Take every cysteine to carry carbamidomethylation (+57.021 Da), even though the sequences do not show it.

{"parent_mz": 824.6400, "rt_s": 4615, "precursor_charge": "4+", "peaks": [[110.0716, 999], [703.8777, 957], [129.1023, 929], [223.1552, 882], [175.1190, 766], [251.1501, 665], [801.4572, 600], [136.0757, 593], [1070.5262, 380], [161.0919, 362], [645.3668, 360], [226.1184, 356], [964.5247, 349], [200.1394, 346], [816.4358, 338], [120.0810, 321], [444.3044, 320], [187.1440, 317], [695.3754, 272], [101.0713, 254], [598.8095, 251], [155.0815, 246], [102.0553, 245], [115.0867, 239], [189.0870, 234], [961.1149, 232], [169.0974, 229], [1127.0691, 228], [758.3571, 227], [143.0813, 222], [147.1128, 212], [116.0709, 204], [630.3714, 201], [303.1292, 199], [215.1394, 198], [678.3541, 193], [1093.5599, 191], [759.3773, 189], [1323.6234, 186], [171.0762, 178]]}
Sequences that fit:
* TSNLSENCHLYEESPQPIGSLGHDADLRR (prob. 90%)
Calculated mass: 3294.5324 Da; Mass error: -0.4 ppm; Cleavages seen: 10 of 28; Protein match: Protein TASOR (TASOR, Q9UK61); Protein positions: 727-755; Order taken from the database: T1-S2, L4-H9, Y11-S14, P15-Q16, P17-I18, G19-D24, A25-D26, L27-R28
Ion assignments:
* 175.12 = y1
* 444.30 = y3
* 630.37 = y5
* 598.81 = y11 2+
* 703.88 = y13 2+
* 816.44 = y15 2+
* 1070.53 = y19 2+
* 1127.07 = y20 2+
* 189.09 = b2
* 303.13 = b3
* 1323.62 = y23-H2O 2+
* 171.08 = b2-H2O
* 161.09 = a2
* 223.16 = int(HL-CO)
* 226.12 = int(PQ)
* 251.15 = int(HL)
* 101.07 = Q immonium
* 102.06 = E immonium
* 110.07 = H immonium
* 136.08 = Y immonium

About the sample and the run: The sample was sourced from Homo sapiens. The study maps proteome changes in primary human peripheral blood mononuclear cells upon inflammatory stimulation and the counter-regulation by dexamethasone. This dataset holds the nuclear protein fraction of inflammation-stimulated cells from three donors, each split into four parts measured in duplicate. Recorded for this sample: material: peripheral blood mononuclear cells; treatment: inflammatory stimulation; extract: nuclear proteins; method: Q Exactive LC-MS/MS. Protease for the digest: trypsin. Fragmentation technique: HCD.